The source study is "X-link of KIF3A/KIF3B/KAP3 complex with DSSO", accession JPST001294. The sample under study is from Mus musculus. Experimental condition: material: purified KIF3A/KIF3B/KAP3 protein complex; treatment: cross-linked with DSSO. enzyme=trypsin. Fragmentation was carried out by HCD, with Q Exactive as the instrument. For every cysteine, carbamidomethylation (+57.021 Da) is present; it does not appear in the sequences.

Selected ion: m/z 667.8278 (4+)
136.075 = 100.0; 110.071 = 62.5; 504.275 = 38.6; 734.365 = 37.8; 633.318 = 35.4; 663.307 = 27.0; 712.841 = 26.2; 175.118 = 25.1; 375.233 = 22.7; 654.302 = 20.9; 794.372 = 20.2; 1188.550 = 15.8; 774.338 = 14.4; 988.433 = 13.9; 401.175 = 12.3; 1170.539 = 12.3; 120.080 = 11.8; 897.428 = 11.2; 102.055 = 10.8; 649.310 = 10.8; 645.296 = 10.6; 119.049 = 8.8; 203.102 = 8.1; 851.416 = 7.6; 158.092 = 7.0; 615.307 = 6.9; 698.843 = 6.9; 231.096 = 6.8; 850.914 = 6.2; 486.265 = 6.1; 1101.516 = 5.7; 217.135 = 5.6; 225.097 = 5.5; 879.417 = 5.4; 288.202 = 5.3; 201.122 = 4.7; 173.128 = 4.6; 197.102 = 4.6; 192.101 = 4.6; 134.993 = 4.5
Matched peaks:
y1 175.12
y2 288.20
y3 375.23
y4 504.28
y5 633.32
y6 734.37
y7 897.43
b3 401.18
b5 645.30
b6 774.34
b8 988.43
b9 1101.52
b10 1188.55
b11++ 663.31
b12++ 712.84
b13++ 794.37
b14++ 850.91
y1-NH3 158.09
y4-H2O 486.27
y5-H2O 615.31
y7-H2O 879.42
b10-H2O 1170.54
b11-H2O++ 654.30
a1 102.06
internal LS-CO 173.13
internal SH-CO 197.10
internal LS 201.12
internal TE-CO 203.10
internal SH 225.10
internal TE 231.10
imm. H 110.07
imm. F 120.08
imm. Y 136.08
b14++ M+1 851.42
Candidate peptides:
* ERDPFEVDLSHVYLAYTEESLR	99%
Elemental formula: C119H178N30O40 | Calculated monoisotopic mass: 2667.2817 Da | Mass error: +0.2 ppm | Intensity explained: 94% | Cleavages seen: 17 of 21 | Protein match: Kinesin-like protein KIF3A (Kif3a, P28741) | Taxon: Mus musculus | Observed mass: 2667.282 Da | Stretches of unproven order: E1-D3, P4-F5, V7-D8